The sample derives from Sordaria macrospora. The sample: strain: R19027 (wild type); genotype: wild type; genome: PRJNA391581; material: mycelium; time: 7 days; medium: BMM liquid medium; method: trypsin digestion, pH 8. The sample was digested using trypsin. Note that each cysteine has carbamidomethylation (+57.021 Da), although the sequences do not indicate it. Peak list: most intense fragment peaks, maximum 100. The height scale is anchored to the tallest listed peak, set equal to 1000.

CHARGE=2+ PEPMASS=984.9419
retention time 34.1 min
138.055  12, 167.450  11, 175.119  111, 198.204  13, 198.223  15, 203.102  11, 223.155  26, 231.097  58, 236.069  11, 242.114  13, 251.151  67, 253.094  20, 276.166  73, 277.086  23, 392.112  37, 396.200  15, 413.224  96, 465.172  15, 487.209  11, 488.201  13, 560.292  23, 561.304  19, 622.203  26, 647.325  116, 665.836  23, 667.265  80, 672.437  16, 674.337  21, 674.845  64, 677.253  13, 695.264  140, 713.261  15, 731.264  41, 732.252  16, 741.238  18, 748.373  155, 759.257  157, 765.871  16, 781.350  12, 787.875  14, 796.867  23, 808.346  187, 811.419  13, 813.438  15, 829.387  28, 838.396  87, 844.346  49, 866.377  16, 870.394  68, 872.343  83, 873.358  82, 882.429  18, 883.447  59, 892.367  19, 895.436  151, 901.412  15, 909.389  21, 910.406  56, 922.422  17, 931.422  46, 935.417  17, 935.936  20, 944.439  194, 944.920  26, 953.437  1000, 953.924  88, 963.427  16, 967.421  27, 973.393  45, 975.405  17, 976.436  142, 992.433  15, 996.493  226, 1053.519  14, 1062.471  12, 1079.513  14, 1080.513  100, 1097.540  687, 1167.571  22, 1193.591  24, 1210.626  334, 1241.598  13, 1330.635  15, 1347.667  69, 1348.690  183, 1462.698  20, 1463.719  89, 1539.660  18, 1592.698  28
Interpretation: TEM[Oxidation]EDHLTTFTSFHTR - 99%
Modifications: oxidation on M3 | Formula: C84H125N23O30S | Calculated mass: 1967.8683 Da | Mass error: +0.5 ppm | Intensity explained: 56% | Bonds covered: 13 of 15 | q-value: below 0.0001
Fragment ions:
175.119	y(1) +R
276.166	y(2) +T
413.224	y(3) +H
560.292	y(4) +F
647.325	y(5) +S
748.373	y(6) +T
895.436	y(7) +F
996.493	y(8) +T
1097.540	y(9) +T
1210.626	y(10) +L
1347.667	y(11) +H
674.337	y(11)^2
1462.698	y(12) +D
231.097	b(2) +TE
622.203	b(5) +M[Oxidation]ED
759.257	b(6) +H
872.343	b(7) +L
973.393	b(8) +T
396.200	y(3)-NH3
1079.513	y(9)-H2O
1080.513	y(9)-NH3
1193.591	y(10)-NH3
1330.635	y(11)-NH3
665.836	y(11)-NH3^2
787.875	y(13)-NH3^2
695.264	b(6)-CH4SO
741.238	b(6)-H2O
808.346	b(7)-CH4SO
909.389	b(8)-CH4SO
203.102	a(2)
731.264	a(6)
844.346	a(7)
976.436	precursor-NH3^2
223.155	internal HL-CO
251.151	internal HL
253.094	internal DH
277.086	internal EM[Oxidation]
392.112	internal M[Oxidation]ED